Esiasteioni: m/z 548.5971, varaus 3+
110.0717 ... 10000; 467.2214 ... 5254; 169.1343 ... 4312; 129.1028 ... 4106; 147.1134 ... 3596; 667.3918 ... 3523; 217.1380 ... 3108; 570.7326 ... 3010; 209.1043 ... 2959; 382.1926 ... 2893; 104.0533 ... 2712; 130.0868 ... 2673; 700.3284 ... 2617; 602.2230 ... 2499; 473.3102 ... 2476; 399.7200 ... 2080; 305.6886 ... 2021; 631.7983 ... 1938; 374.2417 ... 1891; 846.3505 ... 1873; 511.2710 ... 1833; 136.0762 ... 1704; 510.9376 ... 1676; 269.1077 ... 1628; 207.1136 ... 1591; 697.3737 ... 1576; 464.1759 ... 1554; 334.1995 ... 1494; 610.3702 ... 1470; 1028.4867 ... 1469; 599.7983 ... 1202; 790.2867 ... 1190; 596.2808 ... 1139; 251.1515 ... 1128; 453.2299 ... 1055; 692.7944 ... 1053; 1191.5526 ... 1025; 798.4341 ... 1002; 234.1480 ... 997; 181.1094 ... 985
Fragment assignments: 104.0533 imm(M) | 110.0717 imm(H) | 129.1028 y1-H2O | 130.0868 y1-NH3 | 136.0762 imm(Y) | 147.1134 y1 | 181.1094 internal-HA-CO | 209.1043 internal-HA | 217.1380 a2 | 269.1077 internal-MH | 305.6886 y5(2+) | 334.1995 y6(2+) | 374.2417 y3 | 382.1926 b3 | 399.7200 y7(2+) | 453.2299 b4 | 467.2214 y12(3+) | 473.3102 y4 | 596.2808 y10(2+) | 610.3702 y5 | 631.7983 y11(2+) | 667.3918 y6 | 692.7944 b12(2+) | 700.3284 y12(2+) | 798.4341 y7 | 846.3505 b7 | 1028.4867 y9 | 1191.5526 y10
Call: LMHAYDDMGHVNIK, high
Elemental formula: C71H110N20O21S2 | Calculated monoisotopic mass: 1642.7596 Da | Mass error: +6.0 ppm | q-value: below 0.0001 | Source protein: Hemolysin-type calcium-binding repeat protein (DVU_1012, Q72DB7) | Location: 2276-2289 | Order not shown by the fragments: L1-M2

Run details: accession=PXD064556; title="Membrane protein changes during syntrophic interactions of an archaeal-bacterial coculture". The study covers Nitratidesulfovibrio vulgaris str. Hildenborough and Methanococcus maripaludis S2. Sample conditions: material: whole cells; medium: CCMA medium, anaerobic, 37 °C; time: stationary phase. Protein digestion was performed with trypsin. The mass spectrometer used was Orbitrap Exploris 480, with HCD as the fragmentation method.